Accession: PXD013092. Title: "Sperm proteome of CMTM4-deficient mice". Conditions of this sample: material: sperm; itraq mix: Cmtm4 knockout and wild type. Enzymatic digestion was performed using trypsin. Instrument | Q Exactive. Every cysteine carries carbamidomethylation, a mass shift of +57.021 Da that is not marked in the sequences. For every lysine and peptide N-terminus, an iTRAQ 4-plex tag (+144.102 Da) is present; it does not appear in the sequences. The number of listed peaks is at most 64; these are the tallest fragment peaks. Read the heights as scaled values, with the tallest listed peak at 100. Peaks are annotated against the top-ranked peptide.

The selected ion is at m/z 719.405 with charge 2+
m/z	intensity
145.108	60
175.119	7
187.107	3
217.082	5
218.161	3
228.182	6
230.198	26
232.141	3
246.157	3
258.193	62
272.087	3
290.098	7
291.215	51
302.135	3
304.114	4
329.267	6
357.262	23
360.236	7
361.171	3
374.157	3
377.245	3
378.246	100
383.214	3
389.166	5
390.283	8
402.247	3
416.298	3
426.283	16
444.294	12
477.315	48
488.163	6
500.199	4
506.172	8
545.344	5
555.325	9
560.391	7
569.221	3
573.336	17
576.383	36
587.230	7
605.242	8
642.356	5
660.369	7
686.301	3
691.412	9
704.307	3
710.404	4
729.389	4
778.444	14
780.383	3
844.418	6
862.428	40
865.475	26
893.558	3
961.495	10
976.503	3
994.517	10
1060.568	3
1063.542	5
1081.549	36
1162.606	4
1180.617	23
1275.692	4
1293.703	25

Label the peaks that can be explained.
y1 (291.215), y2 (378.246), y3 (477.315), y4 (576.383), y5 (691.412), y6 (778.444), y7 (865.475), y8 (994.517), y9 (1081.549), y10 (1180.617), b1 (258.193), b2 (357.262), b3 (444.294), b4 (573.336), b5 (660.369), b7 (862.428), b8 (961.495), b9 (1060.568), y2-H2O (360.236), y8-H2O (976.503), y9-H2O (1063.542), y10-H2O (1162.606), b3-H2O (426.283), b4-H2O (555.325), b5-H2O (642.356), b6-H2O (729.389), b7-H2O (844.418), a1 (230.198), a2 (329.267), a3 (416.298), a4 (545.344), p-H2O++ (710.404), internal VS (187.107), internal SE (217.082), internal SSD-H2O (272.087), internal SSD (290.098), internal SDV (302.135), internal SES (304.114), internal SSDV (389.166), cleaved tag (145.108)

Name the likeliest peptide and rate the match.
LVSESSDVVSK, probability 0.99

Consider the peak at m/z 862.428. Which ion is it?
The signal at m/z 862.428 corresponds to b7, namely the first 7 residues (LVSESSD), charge 1+.

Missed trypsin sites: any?
No missed sites.

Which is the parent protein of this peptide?
Keratin, type II cytoskeletal 8 (Krt8, P11679), residues 480 to 490.